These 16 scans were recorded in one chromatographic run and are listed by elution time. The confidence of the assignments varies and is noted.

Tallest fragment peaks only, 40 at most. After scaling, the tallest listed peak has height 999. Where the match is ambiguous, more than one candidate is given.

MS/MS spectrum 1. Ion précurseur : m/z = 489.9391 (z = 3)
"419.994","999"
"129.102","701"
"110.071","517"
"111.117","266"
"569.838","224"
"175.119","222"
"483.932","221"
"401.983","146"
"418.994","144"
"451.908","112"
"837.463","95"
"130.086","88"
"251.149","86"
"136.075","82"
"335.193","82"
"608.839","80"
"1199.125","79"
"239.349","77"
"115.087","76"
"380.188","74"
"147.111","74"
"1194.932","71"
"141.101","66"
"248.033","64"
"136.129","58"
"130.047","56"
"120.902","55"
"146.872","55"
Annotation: 175.12 -> y1 | 335.19 -> y6 2+ | 837.46 -> y8 | 608.84 -> y11 2+ | 451.91 -> y12 3+ | 251.15 -> b2 | 380.19 -> b3 | 483.93 -> prec-NH3 3+ | 110.07 -> imm. H
Proposed peptides: {"LHELHPAPGSRPR with an M+1 precursor": "65%", "QSNPSEGRRPVLK": "10%"}
Measured neutral mass: 1466.795 Da (M+1 peak)

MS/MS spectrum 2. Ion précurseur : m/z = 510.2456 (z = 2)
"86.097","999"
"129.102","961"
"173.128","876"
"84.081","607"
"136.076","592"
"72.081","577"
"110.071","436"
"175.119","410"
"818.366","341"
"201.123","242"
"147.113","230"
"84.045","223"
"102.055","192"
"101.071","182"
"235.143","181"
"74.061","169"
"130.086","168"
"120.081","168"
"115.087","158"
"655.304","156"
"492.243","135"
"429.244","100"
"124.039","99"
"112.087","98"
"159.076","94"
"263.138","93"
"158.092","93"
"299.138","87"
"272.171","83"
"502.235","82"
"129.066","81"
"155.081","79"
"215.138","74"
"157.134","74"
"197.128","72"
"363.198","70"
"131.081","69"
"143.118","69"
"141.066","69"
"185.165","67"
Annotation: 175.12 -> y1 | 363.20 -> y3 | 492.24 -> y4 | 655.30 -> y5 | 818.37 -> y6 | 201.12 -> b2 | 158.09 -> y1-NH3 | 74.06 -> a1 | 173.13 -> a2 | 72.08 -> imm. V | 84.05 -> imm. E-H2O | 102.06 -> imm. E | 112.09 -> imm. R-NH3 | 136.08 -> imm. Y
Proposed peptides: {"TVYYETSR with an M+1 precursor": "99%"}
Measured neutral mass: 1018.477 Da (M+1 peak) | Residues whose order the peaks leave open: T1-V2, T6-S7

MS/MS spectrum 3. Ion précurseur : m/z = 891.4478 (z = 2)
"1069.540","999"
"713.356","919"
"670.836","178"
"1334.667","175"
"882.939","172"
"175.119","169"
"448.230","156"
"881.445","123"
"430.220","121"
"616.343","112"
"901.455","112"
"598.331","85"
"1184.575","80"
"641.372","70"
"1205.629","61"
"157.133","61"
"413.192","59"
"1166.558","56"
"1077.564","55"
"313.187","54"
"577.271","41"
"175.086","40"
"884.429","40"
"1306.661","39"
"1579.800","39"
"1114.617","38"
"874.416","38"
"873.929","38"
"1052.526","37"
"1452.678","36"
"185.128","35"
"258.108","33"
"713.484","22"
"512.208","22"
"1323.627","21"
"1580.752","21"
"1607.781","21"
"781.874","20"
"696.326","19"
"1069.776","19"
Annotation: 175.12 -> y1 | 448.23 -> y3 | 577.27 -> y4 | 901.46 -> y7 | 1069.54 -> y9 | 1184.58 -> y10 | 670.84 -> y11 2+ | 185.13 -> b2 | 313.19 -> b3 | 598.33 -> b5 | 713.36 -> b6 | 881.45 -> b8 | 1077.56 -> b10 | 1205.63 -> b11 | 1334.67 -> b12 | 1607.78 -> b14 | 430.22 -> y3-H2O | 884.43 -> y7-NH3 | 1166.56 -> y10-H2O | 1452.68 -> y12-NH3 | 1580.75 -> y13-NH3 | 696.33 -> b6-NH3 | 157.13 -> a2 | 882.94 -> prec-NH3 2+ | 258.11 -> int(QE)
Proposed peptides: {"AIQERDPAPVQEW(+15.99)AR": "75%"}
Measured neutral mass: 1780.881 Da

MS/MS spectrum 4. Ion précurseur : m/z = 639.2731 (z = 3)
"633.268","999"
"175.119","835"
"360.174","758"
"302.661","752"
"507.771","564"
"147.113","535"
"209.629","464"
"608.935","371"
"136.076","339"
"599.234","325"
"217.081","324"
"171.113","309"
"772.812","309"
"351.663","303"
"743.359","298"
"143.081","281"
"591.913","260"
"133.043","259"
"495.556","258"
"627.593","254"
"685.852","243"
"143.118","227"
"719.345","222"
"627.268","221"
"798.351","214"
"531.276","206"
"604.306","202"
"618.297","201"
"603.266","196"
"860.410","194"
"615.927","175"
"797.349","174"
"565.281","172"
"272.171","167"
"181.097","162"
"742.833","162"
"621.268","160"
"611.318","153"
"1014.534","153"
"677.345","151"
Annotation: 175.12 -> y1 | 209.63 -> y3 2+ | 302.66 -> y5 2+ | 719.35 -> y6 | 360.17 -> y6 2+ | 742.83 -> y13 2+ | 591.91 -> y15 3+ | 143.08 -> b2 | 599.23 -> b11 2+ | 351.66 -> y6-NH3 2+ | 798.35 -> y14-H2O 2+ | 633.27 -> prec-H2O 3+ | 133.04 -> imm. C(cam)
Proposed peptides: {"AAC(+57.02)EGWLAGKDDADRSR with a calcium ion in place of two protons (+37.947 Da); the site is not settled": "40%"}
Measured neutral mass: 1914.797 Da

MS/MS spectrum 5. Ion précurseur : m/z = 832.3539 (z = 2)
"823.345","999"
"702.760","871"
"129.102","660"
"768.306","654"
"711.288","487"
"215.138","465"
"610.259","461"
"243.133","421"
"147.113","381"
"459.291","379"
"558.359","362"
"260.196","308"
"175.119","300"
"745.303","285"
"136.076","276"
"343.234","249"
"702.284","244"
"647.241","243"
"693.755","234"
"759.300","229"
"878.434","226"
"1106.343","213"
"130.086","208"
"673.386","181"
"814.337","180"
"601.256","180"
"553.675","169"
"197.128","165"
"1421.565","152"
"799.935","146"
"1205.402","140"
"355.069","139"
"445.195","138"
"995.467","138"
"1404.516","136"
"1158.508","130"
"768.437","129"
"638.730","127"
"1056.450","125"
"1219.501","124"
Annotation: 147.11 -> y1 | 260.20 -> y2 | 459.29 -> y4 | 558.36 -> y5 | 673.39 -> y6 | 1056.45 -> y9 | 1219.50 -> y10 | 610.26 -> y10 2+ | 1421.57 -> y12 | 711.29 -> y12 2+ | 243.13 -> b2 | 445.20 -> b4 | 1106.34 -> b9 | 1205.40 -> b10 | 1404.52 -> b12 | 129.10 -> y1-H2O | 130.09 -> y1-NH3 | 601.26 -> y10-H2O 2+ | 702.28 -> y12-H2O 2+ | 215.14 -> a2 | 823.35 -> prec-H2O 2+ | 136.08 -> imm. Y
Proposed peptides: {"LESDYSEEDVAQLK + a calcium ion in place of two protons (+37.947 Da) (site open)": "90%"}
Measured neutral mass: 1662.693 Da

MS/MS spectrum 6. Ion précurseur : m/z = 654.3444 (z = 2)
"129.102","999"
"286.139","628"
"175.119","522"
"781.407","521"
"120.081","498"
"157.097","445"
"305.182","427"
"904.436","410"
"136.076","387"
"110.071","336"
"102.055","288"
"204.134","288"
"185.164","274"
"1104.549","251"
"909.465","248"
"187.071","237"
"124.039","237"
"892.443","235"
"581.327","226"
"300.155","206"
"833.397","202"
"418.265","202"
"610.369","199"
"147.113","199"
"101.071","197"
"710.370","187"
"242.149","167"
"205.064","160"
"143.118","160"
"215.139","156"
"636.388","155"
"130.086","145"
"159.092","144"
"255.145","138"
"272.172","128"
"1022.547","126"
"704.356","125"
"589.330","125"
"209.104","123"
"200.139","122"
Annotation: no assignments
Proposed peptides: no peptide assigned
Measured neutral mass: 1306.674 Da

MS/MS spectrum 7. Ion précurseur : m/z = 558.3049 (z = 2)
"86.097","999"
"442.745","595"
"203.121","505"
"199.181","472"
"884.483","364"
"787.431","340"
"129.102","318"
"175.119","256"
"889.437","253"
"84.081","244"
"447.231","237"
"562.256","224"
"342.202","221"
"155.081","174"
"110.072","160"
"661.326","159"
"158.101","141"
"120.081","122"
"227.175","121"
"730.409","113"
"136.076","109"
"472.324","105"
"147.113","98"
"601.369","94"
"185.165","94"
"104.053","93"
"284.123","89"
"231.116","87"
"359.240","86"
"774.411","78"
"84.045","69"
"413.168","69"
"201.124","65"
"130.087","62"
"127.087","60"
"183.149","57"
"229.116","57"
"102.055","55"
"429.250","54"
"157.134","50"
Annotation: 175.12 -> y1 | 447.23 -> y4 | 562.26 -> y5 | 661.33 -> y6 | 774.41 -> y7 | 889.44 -> y8 | 227.18 -> b2 | 342.20 -> b3 | 199.18 -> a2 | 201.12 -> int(ID-CO) | 229.12 -> int(ID) | 84.05 -> imm. Q-NH3 | 86.10 -> imm. L/I
Proposed peptides: {"LIDLVN(+0.98)QSGR": "98%"}
Error: -2.7 ppm | Measured neutral mass: 1114.595 Da | Residues whose order the peaks leave open: Q7-G9
Probable co-eluting peptide: MVPGEEIAIR [z=2] - 231.12 -> b2 | 359.24 -> y3 | 472.32 -> y4 | 601.37 -> y5 | 730.41 -> y6 | 787.43 -> y7 | 884.48 -> y8

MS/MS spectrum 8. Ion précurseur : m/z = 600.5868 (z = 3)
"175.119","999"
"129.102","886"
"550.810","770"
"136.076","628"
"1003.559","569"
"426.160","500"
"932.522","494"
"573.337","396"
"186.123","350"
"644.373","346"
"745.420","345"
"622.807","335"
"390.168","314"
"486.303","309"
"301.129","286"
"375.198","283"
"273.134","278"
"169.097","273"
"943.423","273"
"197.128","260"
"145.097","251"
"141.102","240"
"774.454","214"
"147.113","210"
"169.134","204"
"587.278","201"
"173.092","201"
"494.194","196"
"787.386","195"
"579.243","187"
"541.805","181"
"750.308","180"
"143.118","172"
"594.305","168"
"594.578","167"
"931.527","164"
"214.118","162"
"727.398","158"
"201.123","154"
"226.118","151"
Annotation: 175.12 -> y1 | 375.20 -> y3 | 587.28 -> y5 | 750.31 -> y13 2+ | 301.13 -> b2 | 426.16 -> b6 2+ | 273.13 -> a2 | 594.58 -> prec-H2O 3+ | 226.12 -> int(GAP) | 136.08 -> imm. Y
Proposed peptides: {"HYHLFDYAGAPDAER with a calcium ion in place of two protons (+37.947 Da); the site is not settled": "40%"}
Measured neutral mass: 1798.739 Da

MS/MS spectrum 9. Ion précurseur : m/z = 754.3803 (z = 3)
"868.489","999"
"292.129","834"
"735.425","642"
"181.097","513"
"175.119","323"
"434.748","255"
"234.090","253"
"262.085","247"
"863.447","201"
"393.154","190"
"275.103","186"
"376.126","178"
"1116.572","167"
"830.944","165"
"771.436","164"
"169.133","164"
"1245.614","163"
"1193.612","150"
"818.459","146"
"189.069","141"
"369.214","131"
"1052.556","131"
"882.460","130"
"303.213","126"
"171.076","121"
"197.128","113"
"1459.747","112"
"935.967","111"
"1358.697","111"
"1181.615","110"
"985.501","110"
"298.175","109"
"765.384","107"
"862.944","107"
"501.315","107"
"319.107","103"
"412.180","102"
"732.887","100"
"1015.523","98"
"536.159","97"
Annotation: 175.12 -> y1 | 303.21 -> y2 | 771.44 -> y6 | 868.49 -> y7 | 434.75 -> y7 2+ | 1015.52 -> y8 | 1116.57 -> y9 | 1245.61 -> y10 | 1358.70 -> y11 | 1459.75 -> y12 | 935.97 -> y17 2+ | 985.50 -> y18 2+ | 292.13 -> b2 | 1181.62 -> y10-CH4SO | 275.10 -> b2-NH3
Proposed peptides: {"YQVN(+0.98)GPAATLETM(+15.99)PPLEEKR": "85%"}
Error: +6.4 ppm | Measured neutral mass: 2260.119 Da | Residues whose order the peaks leave open: Y1-Q2, N4-A8, P15-E18

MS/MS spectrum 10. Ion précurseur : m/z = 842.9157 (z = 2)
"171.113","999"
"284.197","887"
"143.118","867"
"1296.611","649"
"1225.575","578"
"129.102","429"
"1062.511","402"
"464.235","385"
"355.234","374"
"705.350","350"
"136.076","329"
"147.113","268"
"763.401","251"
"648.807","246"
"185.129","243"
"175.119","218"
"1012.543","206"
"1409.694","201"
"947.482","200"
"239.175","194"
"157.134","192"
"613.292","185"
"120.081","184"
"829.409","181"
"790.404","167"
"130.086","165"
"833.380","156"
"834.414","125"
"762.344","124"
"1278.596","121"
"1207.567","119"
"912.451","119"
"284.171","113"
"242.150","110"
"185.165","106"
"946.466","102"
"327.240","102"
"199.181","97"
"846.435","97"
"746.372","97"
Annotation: 147.11 -> y1 | 464.24 -> y4 | 763.40 -> y6 | 171.11 -> b2 | 284.20 -> b3 | 355.23 -> b4 | 129.10 -> y1-H2O | 130.09 -> y1-NH3 | 746.37 -> y6-NH3 | 143.12 -> a2 | 327.24 -> a4 | 157.13 -> int(IA-CO) | 185.13 -> int(IA) | 136.08 -> imm. Y
Proposed peptides: {"AVIAYD(+57.02)TMWLSTEK": "35%", "AVIAYDTM(+57.02)WLSTEK": "35%"}
Measured neutral mass: 1683.817 Da

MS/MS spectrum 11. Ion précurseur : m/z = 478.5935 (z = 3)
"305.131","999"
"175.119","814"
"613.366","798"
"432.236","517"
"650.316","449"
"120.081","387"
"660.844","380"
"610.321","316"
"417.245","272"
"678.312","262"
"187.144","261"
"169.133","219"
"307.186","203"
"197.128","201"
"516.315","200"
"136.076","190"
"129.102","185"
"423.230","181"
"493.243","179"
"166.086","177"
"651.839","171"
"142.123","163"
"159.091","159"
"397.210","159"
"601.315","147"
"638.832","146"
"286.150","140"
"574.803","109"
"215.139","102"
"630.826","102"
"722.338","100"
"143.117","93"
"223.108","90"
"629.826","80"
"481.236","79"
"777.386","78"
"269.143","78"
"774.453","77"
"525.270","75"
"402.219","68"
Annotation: 175.12 -> y1 | 417.25 -> y3 | 516.32 -> y4 | 613.37 -> y5 | 307.19 -> y5 2+ | 525.27 -> y9 2+ | 574.80 -> y10 2+ | 610.32 -> y11 2+ | 660.84 -> y12 2+ | 215.14 -> b2 | 722.34 -> b7 | 286.15 -> y2-H2O | 481.24 -> y8-NH3 2+ | 601.32 -> y11-H2O 2+ | 651.84 -> y12-H2O 2+ | 197.13 -> b2-H2O | 187.14 -> a2
Proposed peptides: {"ITAVADLVPVLER with a calcium ion in place of two protons (+37.947 Da); the site is not settled": "90%"}
Measured neutral mass: 1432.759 Da

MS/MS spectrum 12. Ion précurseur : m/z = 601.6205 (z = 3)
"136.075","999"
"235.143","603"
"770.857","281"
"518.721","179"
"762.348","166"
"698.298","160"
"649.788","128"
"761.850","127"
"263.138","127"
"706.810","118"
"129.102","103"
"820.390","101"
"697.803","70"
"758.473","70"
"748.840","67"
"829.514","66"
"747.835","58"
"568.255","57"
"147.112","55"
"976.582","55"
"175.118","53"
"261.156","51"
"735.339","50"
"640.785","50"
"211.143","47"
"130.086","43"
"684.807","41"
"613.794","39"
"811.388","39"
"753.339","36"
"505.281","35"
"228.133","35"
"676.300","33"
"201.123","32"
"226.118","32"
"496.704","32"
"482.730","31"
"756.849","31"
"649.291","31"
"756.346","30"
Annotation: 147.11 -> y1 | 261.16 -> y2 | 505.28 -> y4 | 649.29 -> y11 2+ | 684.81 -> y12 2+ | 735.34 -> y13 2+ | 770.86 -> y14 2+ | 820.39 -> y15 2+ | 263.14 -> b2 | 129.10 -> y1-H2O | 130.09 -> y1-NH3 | 640.79 -> y11-NH3 2+ | 676.30 -> y12-NH3 2+ | 761.85 -> y14-H2O 2+ | 762.35 -> y14-NH3 2+ | 811.39 -> y15-H2O 2+ | 235.14 -> a2 | 201.12 -> int(SI) | 136.08 -> imm. Y
Proposed peptides: {"YVATASIGWPVDLMNK and a calcium ion in place of two protons (+37.947 Da), position not fixed by the fragments": "90%"}
Measured neutral mass: 1801.840 Da

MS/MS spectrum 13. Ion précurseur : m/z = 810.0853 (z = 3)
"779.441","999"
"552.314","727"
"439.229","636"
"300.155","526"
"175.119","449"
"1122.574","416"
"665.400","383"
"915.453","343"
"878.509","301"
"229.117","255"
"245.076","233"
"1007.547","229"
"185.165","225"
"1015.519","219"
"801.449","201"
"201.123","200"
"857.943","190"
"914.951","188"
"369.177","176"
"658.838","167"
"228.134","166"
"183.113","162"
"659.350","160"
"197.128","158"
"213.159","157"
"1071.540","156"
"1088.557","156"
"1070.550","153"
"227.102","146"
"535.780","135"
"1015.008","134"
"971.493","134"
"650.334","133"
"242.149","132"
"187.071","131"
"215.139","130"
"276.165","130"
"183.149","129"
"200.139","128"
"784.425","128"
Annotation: 914.95 -> y17 2+ | 971.49 -> y18 2+ | 1015.01 -> y19 2+ | 187.07 -> b2 | 300.16 -> b3 | 915.45 -> y17 2+ isotope
Proposed peptides: {"ADIVSIDGFSAHADQAGLLNWVK with an M+1 precursor": "60%"}
Measured neutral mass: 2427.234 Da (M+1 peak)

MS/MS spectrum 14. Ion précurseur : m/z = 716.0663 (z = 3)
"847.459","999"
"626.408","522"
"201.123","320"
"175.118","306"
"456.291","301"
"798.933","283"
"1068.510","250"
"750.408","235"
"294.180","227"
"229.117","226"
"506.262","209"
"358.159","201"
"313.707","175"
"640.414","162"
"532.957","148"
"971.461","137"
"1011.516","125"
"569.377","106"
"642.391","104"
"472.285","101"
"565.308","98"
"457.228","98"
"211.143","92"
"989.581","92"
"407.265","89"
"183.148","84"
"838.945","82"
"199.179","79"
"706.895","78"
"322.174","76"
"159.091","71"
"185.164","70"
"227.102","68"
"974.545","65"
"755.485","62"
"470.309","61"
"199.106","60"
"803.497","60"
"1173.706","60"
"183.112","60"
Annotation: 175.12 -> y1 | 626.41 -> y5 | 313.71 -> y5 2+ | 750.41 -> y13 2+ | 798.93 -> y14 2+ | 847.46 -> y15 2+ | 227.10 -> b2 | 838.95 -> y15-NH3 2+ | 322.17 -> b3-H2O | 199.11 -> a2 | 183.15 -> int(PL-CO) | 211.14 -> int(PL) | 159.09 -> imm. W
Proposed peptides: {"EPLLPPPWTGFIGDPVVRR": "90%"}
Error: +1.7 ppm | Measured neutral mass: 2145.177 Da | Residues whose order the peaks leave open: E1-P2, P7-D14, P15-R18

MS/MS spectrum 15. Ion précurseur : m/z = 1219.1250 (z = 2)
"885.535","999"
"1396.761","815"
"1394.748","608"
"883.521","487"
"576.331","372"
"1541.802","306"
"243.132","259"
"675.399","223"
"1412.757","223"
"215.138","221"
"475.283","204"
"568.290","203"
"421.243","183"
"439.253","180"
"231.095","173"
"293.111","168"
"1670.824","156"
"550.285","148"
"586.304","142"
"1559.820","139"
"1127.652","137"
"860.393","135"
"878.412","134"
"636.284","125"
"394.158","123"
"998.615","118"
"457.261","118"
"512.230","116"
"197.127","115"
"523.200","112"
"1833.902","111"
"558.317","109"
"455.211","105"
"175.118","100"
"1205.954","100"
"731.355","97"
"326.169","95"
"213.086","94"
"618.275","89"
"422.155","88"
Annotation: 475.28 -> y5 | 576.33 -> y6 | 675.40 -> y7 | 885.54 -> y9 | 998.62 -> y10 | 1127.65 -> y11 | 1412.76 -> y14 | 1559.82 -> y15 | 243.13 -> b2 | 457.26 -> b4 | 586.30 -> b5 | 878.41 -> b7 | 558.32 -> y6-H2O | 1394.75 -> y14-H2O | 1541.80 -> y15-H2O | 1833.90 -> y17-H2O | 439.25 -> b4-H2O | 568.29 -> b5-H2O | 731.36 -> b6-H2O | 860.39 -> b7-H2O | 215.14 -> a2 | 213.09 -> int(TE-H2O) | 231.10 -> int(TE) | 293.11 -> int(EY) | 394.16 -> int(TEY) | 422.16 -> int(EYE) | 455.21 -> int(DEIP) | 523.20 -> int(TEYE)
Proposed peptides: {"ELLTEYEFP(+15.99)GDEIPIVTGSALK": "65%"}
Measured neutral mass: 2436.235 Da

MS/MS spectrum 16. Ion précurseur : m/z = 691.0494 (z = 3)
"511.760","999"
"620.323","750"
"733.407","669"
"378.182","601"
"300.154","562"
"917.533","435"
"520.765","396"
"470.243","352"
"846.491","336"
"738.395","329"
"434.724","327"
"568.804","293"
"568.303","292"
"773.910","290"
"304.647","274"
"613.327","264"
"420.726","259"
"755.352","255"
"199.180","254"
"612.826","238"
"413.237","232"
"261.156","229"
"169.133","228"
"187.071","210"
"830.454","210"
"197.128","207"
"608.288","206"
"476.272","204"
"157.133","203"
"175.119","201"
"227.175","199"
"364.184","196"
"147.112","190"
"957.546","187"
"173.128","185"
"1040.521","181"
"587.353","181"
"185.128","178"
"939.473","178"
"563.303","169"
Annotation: 147.11 -> y1 | 476.27 -> y4 | 563.30 -> y5 | 620.32 -> y6 | 733.41 -> y7 | 846.49 -> y8 | 917.53 -> y9 | 608.29 -> b5 | 304.65 -> b5 2+ | 755.35 -> b6 | 378.18 -> b6 2+ | 434.72 -> b7 2+ | 939.47 -> b8 | 470.24 -> b8 2+ | 1040.52 -> b9 | 520.77 -> b9 2+ | 612.83 -> b11 2+ | 511.76 -> b9-H2O 2+ | 568.30 -> b10-H2O 2+ | 157.13 -> int(LA-CO) | 185.13 -> int(LA) | 199.18 -> int(II-CO) | 227.18 -> int(II) | 568.80 -> b10-H2O 2+ isotope | 613.33 -> b11 2+ isotope
Proposed peptides: {"DRHAQFLATLAIIGSSLEK with an M+1 precursor": "99%"}
Measured neutral mass: 2070.126 Da (M+1 peak) | Residues whose order the peaks leave open: D1-Q5, S16-E18

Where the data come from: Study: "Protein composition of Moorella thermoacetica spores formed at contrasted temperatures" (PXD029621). This one is from Moorella thermoacetica ATCC 39073. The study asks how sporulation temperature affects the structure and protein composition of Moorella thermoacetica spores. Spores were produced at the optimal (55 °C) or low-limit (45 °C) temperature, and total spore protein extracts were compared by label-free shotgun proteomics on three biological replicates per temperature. Conditions of this sample: strain: ATCC 39073; material: spores; treatment: sporulation at 55 °C; medium: meat liver agar; extract: total spore protein extract. The enzyme used for digestion was trypsin. Measured on Exactive Plus (HCD).